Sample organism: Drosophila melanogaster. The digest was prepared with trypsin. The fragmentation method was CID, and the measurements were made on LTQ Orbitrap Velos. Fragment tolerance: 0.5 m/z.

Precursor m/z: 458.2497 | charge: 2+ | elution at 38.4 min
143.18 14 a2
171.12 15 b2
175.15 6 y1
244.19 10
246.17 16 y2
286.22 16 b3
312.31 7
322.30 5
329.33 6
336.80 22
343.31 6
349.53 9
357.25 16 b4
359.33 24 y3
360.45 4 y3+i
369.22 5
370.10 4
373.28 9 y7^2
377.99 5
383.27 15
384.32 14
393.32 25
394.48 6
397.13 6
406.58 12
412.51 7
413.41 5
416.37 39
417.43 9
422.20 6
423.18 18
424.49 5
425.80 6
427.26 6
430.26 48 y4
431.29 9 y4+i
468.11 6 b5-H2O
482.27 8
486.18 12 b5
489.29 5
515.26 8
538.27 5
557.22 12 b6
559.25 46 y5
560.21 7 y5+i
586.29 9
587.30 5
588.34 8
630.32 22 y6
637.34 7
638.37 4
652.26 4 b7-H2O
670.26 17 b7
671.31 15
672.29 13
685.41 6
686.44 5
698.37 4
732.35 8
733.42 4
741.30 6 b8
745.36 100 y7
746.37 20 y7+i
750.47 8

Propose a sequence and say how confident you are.
GIDAEAIAR - 99%

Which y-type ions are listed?
y1, y2, y3, y4, y5, y6 and y7.

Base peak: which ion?
m/z 745.36 represents y7, namely the last 7 residues (DAEAIAR), charge 1+.

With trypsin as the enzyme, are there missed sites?
No.

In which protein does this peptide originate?
5-formyltetrahydrofolate cyclo-ligase (CG34424-RA, H9XQB1), residues 42 to 50 (not unique: other genes encoding it, 1).